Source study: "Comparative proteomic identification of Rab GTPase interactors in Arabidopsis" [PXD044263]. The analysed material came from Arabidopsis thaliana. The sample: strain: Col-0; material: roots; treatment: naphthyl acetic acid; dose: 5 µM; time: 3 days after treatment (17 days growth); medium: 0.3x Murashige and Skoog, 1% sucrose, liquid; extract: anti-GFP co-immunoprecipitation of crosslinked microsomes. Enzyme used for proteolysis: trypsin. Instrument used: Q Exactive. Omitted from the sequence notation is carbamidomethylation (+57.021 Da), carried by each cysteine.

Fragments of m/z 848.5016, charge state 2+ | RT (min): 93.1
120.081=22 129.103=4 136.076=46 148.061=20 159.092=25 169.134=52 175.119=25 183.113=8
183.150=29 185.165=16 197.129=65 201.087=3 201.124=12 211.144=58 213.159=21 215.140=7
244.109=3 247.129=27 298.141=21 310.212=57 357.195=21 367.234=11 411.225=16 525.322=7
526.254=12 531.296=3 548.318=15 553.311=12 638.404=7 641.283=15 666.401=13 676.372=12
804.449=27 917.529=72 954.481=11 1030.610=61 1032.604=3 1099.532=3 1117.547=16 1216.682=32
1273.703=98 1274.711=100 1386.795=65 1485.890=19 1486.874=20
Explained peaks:
175.119,y1 +R
548.318,y4 +PYI
676.372,y5 +Q
804.449,y6 +Q
917.529,y7 +I
1030.610,y8 +I
1216.682,y9 +W
1273.703,y10 +G
1386.795,y11 +L
211.144,b2 +IP
310.212,b3 +V
666.401,b6 +LGW
531.296,y4-NH3
183.150,a2
638.404,a6
169.134,internal PV-CO
185.165,internal VL-CO
197.129,internal PV
213.159,internal VL
244.109,internal GW
357.195,internal LGW
367.234,internal PVLG
553.311,internal PVLGW
136.076,imm(Y)
159.092,imm(W)
1274.711,y10 M+1
Match: IPVLGWIIQQPYIR
Est. probability: 0.99
Alternatives: none close
Modifications: none | Calculated mass: 1694.9872 Da | Mass error: +0.9 ppm | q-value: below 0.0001 | Observed mass: 1694.989 Da | Order not fixed by the main ion series: I1-P2, P11-I13